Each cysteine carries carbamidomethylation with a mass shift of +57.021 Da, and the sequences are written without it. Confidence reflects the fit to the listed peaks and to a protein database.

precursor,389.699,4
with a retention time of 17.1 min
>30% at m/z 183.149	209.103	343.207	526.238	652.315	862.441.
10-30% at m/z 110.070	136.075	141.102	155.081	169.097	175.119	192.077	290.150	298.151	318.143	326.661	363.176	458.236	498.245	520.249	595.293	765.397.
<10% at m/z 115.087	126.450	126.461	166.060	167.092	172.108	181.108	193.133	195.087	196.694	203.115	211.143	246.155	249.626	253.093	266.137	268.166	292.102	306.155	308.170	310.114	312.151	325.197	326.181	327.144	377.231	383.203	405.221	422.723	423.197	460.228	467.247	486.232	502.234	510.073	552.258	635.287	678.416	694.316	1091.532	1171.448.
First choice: ATYWTFSGIWPAR (90%)
Mods: none | Elemental formula: C76H102N18O18 | Explained intensity: 23% | Backbone bonds with an ion: 4 of 12 | From protein: TOG domain-containing protein (SMACR_00859, A0A8S9A486) | Location: 494-506 | Organism: Sordaria macrospora | Observed mass: 1554.767 Da | Order not shown by the fragments: A1-T5, F6-W10
Assigned peaks:
175.119 → y(1)
246.155 → y(2)
343.207 → y(3)
172.108 → y(3)++
467.247 → y(8)++
325.197 → y(3)-H2O
326.181 → y(3)-NH3
155.081 → b(2)-H2O
318.143 → b(3)-H2O
136.075 → Y immonium

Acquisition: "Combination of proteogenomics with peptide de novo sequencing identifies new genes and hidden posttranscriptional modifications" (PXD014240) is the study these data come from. Taxon: Sordaria macrospora. Sample conditions: strain: R19027 (wild type); genotype: wild type; genome: PRJNA391581; material: mycelium; time: 7 days; medium: BMM liquid medium; method: trypsin digestion, pH 8. The peptides come from proteins digested with trypsin.